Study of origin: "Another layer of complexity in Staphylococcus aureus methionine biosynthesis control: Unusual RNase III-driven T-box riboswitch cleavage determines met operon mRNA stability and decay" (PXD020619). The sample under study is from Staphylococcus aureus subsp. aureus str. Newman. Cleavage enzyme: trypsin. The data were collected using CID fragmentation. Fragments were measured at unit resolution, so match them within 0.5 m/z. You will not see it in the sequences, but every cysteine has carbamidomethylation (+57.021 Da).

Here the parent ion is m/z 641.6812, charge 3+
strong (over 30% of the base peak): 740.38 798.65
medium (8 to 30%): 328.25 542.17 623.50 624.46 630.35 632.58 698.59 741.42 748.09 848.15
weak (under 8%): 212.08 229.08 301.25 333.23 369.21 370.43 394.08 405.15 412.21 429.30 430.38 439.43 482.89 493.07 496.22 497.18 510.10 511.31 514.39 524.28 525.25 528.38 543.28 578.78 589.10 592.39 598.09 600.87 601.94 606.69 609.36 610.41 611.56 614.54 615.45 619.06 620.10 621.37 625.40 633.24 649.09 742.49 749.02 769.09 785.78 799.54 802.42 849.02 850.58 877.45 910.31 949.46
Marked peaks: b2 (229.08); b3 (328.25); y4 (430.38); b5 (528.38); b6-NH3 (610.41); y12 2+ (649.09); y13 2+ (698.59); y14 2+ (748.09); y15 2+ (798.65); y16 2+ (848.15)
Candidates:
1. NNVTVVPNSNINKVEPGK (prob. 90%)
Modified residues: none
Formula: C82H139N25O28
Explained intensity: 50%
Bonds covered: 6 of 17
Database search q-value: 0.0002
Protein: Type II NADH:quinone oxidoreductase (NWMN_0809, A0A0H3K7R5)
Location: 196-213
Taxon: Staphylococcus aureus
Order not fixed by the main ion series: P7-V14, E15-K18